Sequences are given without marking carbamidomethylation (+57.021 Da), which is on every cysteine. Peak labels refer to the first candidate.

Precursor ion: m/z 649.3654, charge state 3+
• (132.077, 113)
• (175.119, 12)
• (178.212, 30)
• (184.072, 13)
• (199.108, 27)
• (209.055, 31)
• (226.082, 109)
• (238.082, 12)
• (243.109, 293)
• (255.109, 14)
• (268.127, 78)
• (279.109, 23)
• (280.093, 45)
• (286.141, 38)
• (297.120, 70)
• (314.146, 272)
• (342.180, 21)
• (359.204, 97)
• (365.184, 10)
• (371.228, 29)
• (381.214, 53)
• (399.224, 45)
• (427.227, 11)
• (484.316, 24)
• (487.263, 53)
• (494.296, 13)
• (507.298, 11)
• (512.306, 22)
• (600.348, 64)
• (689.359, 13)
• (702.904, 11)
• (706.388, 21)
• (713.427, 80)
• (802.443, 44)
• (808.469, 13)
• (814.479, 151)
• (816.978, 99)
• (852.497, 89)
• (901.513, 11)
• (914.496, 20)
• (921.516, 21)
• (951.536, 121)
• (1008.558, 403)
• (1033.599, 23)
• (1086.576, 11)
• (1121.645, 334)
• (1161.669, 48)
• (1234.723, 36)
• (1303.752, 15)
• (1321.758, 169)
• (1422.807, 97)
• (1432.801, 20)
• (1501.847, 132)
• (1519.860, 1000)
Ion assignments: 175.119 (y1 +R), 359.204 (y3 +PS), 487.263 (y4 +Q), 600.348 (y5 +L), 713.427 (y6 +L), 814.479 (y7 +T), 951.536 (y8 +H), 1008.558 (y9 +G), 1121.645 (y10 +L), 1234.723 (y11 +I), 1321.758 (y12 +S), 1422.807 (y13 +T), 1519.860 (y14 +P), 816.978 (y15²⁺ +L), 852.497 (y16²⁺ +A), 243.109 (b2 +NQ), 314.146 (b3 +A), 427.227 (b4 +L), 342.180 (y3-NH3), 1303.752 (y12-H2O), 702.904 (y13-H2O²⁺), 1501.847 (y14-H2O), 808.469 (y15-NH3²⁺), 226.082 (b2-NH3), 297.120 (b3-NH3), 199.108 (internal-PT), 268.127 (internal-PTS-H2O), 286.141 (internal-PTS), 371.228 (internal-SILG), 399.224 (internal-LPTS), 512.306 (internal-PTSIL)
Candidate: NQALPTSILGHTLLQPSR
Chance of being right: 99%
PTMs: none
Molecular formula: C85H144N26O26
Calculated mass: 1945.0745 Da
Precursor mass error: -0.1 ppm
Bonds covered: 15 of 17
Observed mass: 1945.074 Da
Order not shown by the fragments: N1-Q2, P16-S17

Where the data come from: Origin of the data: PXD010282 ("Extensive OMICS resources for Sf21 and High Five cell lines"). Species listed for the study: Spodoptera frugiperda and Trichoplusia ni. Conditions of this sample: strain: High Five; material: cells; extract: tryptic peptides, high pH reversed-phase prefractionated; method: MaxQuant Andromeda peak list, HCD FTMS. Protease: trypsin. Peaks come from MaxQuant's processed lists, in which most multiply charged fragments are given as 1+.